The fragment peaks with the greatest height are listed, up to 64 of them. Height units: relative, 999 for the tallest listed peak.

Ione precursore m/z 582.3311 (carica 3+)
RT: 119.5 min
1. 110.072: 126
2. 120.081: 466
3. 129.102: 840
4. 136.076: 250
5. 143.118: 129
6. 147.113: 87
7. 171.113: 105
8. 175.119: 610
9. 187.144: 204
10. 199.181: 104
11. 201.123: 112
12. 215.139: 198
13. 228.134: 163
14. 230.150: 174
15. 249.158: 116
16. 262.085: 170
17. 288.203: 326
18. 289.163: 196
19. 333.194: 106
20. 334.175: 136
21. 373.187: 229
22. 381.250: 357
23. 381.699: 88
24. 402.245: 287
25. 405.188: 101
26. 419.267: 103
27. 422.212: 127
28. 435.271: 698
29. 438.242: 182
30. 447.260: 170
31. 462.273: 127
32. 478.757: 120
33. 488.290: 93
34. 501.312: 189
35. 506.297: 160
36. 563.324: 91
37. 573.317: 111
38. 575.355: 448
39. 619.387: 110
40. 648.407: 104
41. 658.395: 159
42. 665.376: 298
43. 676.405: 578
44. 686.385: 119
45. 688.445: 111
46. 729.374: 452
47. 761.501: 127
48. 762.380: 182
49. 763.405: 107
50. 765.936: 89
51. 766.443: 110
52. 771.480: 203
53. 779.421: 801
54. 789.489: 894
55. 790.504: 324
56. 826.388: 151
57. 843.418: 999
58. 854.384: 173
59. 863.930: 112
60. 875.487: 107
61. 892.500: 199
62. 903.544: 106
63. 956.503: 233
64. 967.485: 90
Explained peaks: 120.081 = F immonium, 136.076 = Y immonium, 143.118 = internal LG-CO, 171.113 = internal LG, 175.119 = y1, 187.144 = a2, 215.139 = b2, 228.134 = internal IN, 230.150 = internal TK, 262.085 = internal NM[Oxidation], 288.203 = y2, 334.175 = internal YLG, 422.212 = y6^2, 435.271 = y3, 447.260 = internal YLGI, 462.273 = internal KYLG, 478.757 = y7^2, 488.290 = b4-H2O, 506.297 = b4, 573.317 = b10-H2O^2, 619.387 = b5, 648.407 = a6, 658.395 = b6-H2O, 665.376 = y5-CH4SO, 676.405 = b6, 729.374 = y5, 765.936 = y12^2, 766.443 = y12^2 iso1, 771.480 = b7-H2O, 779.421 = y6-CH4SO, 789.489 = b7, 826.388 = y6-NH3, 843.418 = y6, 892.500 = y7-CH4SO, 956.503 = y7
What it could be:
- ITKYLGIINM[Oxidation]FFIR	0.99
Mods: oxidation on M10 | Theoretical neutral mass: 1743.9746 Da | Error: -1.8 ppm | Backbone bonds with an ion: 10 of 13 | Protein match: C2 domain-containing protein 5 (C2CD5, Q86YS7) | Neutral mass: 1743.971 Da | Order not shown by the fragments: I1-T2, K3-Y4, M10-F11

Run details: organism=Homo sapiens. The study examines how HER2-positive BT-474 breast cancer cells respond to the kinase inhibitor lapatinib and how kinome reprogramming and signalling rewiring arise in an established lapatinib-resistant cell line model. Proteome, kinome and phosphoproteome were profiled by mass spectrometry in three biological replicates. The sample: material: cultured breast cancer cells. Protease for the digest: trypsin. Fragmentation technique: HCD.